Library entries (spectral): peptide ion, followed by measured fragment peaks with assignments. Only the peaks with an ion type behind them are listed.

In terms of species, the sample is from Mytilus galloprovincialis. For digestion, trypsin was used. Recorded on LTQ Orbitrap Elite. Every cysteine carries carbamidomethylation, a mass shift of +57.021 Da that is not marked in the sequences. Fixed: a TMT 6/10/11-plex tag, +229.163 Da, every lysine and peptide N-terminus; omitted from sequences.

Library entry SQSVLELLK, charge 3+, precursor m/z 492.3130
102.055	12	imm. E
215.139	13	internal LE-CO
230.171	27	cleaved tag
243.134	8	internal LE
317.203	11	b1
356.218	5	internal LEL
376.276	65	y1
417.267	12	a2
489.359	75	y2
504.299	29	a3
514.283	23	b3-H2O
532.292	100	b3
602.444	18	y3
603.367	35	a4
613.353	9	b4-H2O
631.361	80	b4
713.475	7	y4-H2O
731.487	18	y4
744.447	39	b5
844.568	7	y5
873.485	38	b6
Assignment confidence: almost certain

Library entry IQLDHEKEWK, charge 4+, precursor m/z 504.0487
101.070	4	imm. Q
110.071	91	imm. H
230.170	100	cleaved tag
315.259	19	a1
343.254	34	b1
376.276	64	y1
418.744	8	b5²⁺
471.312	56	b2
524.831	15	y4²⁺
562.354	19	y2
584.398	7	b3
589.352	11	y5²⁺
657.883	7	y6²⁺
691.397	16	y3
699.424	77	b4
Assignment confidence: almost certain